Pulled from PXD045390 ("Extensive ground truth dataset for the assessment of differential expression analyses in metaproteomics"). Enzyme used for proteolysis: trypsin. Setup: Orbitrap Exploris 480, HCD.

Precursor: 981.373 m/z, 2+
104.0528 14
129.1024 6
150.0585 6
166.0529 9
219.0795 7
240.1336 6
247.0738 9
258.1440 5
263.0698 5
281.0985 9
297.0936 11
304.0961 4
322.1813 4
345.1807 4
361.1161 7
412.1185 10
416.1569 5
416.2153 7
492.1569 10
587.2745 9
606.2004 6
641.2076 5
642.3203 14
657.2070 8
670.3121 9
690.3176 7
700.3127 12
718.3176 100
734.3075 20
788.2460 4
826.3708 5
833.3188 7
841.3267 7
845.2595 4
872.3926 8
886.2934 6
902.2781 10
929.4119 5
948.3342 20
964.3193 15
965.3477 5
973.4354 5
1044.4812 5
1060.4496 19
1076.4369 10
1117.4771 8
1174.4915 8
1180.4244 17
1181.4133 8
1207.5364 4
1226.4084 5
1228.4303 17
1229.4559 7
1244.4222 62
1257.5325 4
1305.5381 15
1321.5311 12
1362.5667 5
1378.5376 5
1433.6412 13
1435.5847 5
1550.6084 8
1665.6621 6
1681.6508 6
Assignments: {"166.0529": "y1", "297.0936": "y2", "412.1185": "y3", "657.2070": "y6", "788.2460": "y7", "845.2595": "y8", "902.2781": "y9", "1244.4222": "y13", "258.1440": "b2", "345.1807": "b3", "416.2153": "b4", "587.2745": "b7", "718.3176": "b8", "872.3926": "b10", "929.4119": "b11", "1060.4496": "b12", "1117.4771": "b13", "1174.4915": "b14", "1305.5381": "b15", "1362.5667": "b16", "1550.6084": "b18", "1665.6621": "b19", "833.3188": "b19++", "1180.4244": "y13-CH4SO", "1226.4084": "y13-H2O", "240.1336": "b2-H2O", "700.3127": "b8-H2O", "219.0795": "MD-CO internal", "247.0738": "MD internal", "304.0961": "GMD internal", "361.1161": "GGMD internal", "104.0528": "imm(M)"}
Proposed peptide: KESAGGGMPGGMGGMGGMDMM(ox) (prob. 45%); KESAGGGMPGGMGGMGGMDM(ox)M (prob. 25%); KESAGGGMPGGMGGM(ox)GGMDMM (prob. 20%)
The site of the modification is ambiguous.